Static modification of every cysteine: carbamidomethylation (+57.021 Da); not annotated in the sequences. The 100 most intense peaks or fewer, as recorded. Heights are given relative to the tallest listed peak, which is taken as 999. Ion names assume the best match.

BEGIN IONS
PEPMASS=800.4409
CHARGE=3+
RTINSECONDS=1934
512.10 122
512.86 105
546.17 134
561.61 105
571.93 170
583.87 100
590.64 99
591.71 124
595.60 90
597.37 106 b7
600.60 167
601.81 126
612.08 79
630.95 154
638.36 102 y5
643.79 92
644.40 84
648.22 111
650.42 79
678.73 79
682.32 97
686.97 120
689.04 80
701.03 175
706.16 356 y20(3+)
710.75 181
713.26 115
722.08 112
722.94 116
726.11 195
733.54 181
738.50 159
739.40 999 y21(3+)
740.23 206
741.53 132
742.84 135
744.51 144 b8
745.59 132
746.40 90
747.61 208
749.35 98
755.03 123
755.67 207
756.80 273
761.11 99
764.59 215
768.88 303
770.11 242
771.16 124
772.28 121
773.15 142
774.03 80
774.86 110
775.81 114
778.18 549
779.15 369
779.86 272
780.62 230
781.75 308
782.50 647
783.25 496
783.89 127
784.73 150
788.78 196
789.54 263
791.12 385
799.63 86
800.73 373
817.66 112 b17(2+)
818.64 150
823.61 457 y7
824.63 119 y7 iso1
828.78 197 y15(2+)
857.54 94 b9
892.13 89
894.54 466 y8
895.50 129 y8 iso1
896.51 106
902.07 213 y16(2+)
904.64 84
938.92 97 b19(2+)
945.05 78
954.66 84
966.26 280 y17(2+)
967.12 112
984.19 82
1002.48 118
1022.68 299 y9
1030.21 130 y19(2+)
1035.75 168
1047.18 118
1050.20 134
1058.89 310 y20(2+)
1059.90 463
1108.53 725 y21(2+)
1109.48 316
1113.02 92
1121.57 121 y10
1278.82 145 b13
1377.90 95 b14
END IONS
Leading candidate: AIVGGAKFIGNSYVKAGQNTLYK (almost certain)
Theoretical neutral mass: 2398.3009 Da
Explained intensity: 30%
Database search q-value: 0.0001
Order not fixed by the main ion series: A1-I2, G5-A6, G10-Y13, T20-K23

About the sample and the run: The sample under study is from Staphylococcus aureus. Recorded for this sample: genotype: wild type; treatment: albumin bait; extract: albumin pull-down. The digesting enzyme was trypsin. Which instrument and fragmentation? LTQ Orbitrap Elite and CID. Fragment m/z values are accurate only to about 0.5.